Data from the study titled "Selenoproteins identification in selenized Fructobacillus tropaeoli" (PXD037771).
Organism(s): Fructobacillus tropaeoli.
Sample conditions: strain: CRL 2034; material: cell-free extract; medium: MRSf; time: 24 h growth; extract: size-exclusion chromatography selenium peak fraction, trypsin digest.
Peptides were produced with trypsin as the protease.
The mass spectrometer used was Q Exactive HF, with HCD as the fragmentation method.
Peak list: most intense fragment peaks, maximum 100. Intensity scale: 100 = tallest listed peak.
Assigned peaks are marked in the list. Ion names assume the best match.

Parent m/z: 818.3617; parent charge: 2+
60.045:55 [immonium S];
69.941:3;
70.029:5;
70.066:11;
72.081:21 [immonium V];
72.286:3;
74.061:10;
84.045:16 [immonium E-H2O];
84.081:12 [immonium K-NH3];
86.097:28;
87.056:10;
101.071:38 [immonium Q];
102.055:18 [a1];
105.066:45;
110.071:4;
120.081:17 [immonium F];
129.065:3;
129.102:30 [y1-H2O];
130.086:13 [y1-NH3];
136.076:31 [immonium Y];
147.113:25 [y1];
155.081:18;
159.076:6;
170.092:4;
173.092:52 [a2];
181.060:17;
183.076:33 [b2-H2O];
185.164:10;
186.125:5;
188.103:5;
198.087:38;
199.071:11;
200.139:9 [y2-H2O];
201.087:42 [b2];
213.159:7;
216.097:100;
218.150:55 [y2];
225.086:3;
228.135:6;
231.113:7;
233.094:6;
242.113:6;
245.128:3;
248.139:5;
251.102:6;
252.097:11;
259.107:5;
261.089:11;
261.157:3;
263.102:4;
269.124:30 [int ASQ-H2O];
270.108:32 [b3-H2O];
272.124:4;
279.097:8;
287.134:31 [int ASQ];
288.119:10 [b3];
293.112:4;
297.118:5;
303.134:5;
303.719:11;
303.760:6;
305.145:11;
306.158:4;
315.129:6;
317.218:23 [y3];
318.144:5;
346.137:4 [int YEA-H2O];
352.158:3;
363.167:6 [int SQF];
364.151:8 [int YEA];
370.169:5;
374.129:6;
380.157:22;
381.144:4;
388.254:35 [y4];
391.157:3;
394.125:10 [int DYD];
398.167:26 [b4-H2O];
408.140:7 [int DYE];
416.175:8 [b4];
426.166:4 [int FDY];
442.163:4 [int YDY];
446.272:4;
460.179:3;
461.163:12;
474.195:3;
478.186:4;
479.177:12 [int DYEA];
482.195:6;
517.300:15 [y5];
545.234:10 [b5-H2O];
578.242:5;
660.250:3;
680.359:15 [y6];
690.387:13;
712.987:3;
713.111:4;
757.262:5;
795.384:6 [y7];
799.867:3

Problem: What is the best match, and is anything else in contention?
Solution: EASQFDYDYEAVAK, probability 0.99

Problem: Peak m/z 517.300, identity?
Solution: What appears at m/z 517.300 is y5, namely the last 5 residues (EAVAK), charge 1+.

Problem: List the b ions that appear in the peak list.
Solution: b2, b3 and b4.

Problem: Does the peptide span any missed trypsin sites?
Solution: Zero.

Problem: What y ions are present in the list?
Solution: y1, y2, y3, y4, y5, y6 and y7.